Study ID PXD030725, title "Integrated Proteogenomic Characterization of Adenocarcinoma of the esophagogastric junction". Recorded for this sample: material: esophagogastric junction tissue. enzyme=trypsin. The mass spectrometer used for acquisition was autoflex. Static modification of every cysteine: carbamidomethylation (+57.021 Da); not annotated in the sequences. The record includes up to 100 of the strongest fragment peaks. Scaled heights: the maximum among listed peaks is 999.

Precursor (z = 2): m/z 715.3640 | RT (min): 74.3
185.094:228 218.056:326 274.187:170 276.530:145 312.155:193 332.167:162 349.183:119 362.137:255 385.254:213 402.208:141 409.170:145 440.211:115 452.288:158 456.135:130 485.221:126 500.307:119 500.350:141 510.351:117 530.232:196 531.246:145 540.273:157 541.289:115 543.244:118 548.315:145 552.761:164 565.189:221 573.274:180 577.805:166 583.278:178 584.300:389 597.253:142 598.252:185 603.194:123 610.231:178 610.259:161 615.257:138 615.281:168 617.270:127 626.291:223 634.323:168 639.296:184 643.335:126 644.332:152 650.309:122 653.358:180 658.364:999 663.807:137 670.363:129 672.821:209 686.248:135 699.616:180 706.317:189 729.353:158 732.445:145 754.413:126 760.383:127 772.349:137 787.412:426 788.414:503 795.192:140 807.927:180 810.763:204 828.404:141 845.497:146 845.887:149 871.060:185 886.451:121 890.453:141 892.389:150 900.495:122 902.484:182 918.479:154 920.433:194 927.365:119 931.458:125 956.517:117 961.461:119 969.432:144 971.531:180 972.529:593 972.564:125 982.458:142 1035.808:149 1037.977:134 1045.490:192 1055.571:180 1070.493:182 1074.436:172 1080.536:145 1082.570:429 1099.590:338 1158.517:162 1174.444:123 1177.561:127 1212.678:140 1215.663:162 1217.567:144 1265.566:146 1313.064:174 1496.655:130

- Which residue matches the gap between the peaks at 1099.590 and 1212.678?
  Measured gap 113.088 versus residue mass 113.084: a match to leucine or isoleucine (L/I).

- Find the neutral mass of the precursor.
  That works out to 1428.713 Da: (m/z − 1.00728) × 2.

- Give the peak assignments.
  658.364 [y5+], 1082.570 [y9-NH3+], 787.412 [y6+], 1099.590 [y9+], 218.056 [b2+], 626.291 [b6-NH3+], 385.254 [y3+], 530.232 [b5+], 1045.490 [b9+], 971.531 [y8+], 1212.678 [y10+], 643.335 [b6+], 900.495 [y7+], 541.289 [y9-H2O++]

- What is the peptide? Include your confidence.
  GCIQALESWLPR
Confidence in the match: 99%

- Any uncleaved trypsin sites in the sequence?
  Missed cleavages: none.

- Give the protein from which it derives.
  Tetraspanin-14 (TSPAN14, Q8NG11), residues 220 to 231.